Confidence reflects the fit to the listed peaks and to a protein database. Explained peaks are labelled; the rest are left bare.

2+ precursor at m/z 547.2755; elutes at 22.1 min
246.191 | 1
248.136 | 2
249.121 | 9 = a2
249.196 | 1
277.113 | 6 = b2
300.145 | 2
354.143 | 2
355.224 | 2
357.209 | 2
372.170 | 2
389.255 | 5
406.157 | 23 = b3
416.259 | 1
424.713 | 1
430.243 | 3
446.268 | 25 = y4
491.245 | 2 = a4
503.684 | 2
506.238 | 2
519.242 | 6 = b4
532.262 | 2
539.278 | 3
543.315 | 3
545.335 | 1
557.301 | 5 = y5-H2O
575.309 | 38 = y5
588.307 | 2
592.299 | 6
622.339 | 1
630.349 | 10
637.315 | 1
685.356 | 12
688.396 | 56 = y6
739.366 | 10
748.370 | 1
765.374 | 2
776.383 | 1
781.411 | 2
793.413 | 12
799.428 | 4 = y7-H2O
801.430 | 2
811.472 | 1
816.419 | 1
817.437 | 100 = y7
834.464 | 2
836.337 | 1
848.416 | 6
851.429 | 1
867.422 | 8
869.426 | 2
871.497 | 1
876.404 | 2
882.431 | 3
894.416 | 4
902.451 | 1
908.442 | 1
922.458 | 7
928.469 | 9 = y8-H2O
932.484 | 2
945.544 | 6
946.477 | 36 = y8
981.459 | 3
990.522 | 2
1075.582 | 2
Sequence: FEELEGTIR [0.99]
PTMs: none; Monoisotopic mass: 1092.5451 Da; Precursor mass error: -7.9 ppm; Matched intensity: 67%; Bond coverage: 5 of 8; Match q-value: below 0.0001; From protein: Eukaryotic translation initiation factor 3 subunit C (NIP1, A0A9W4XYQ9); Location: 87-95; Species: Periconia digitata; Residues the ladder does not order: G6-R9

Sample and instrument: In terms of species, the sample is from Periconia digitata. Experimental condition: strain: Y3 (CNCM I-4278); material: mycelium. enzyme=trypsin. Note that the instrument was timsTOF Pro.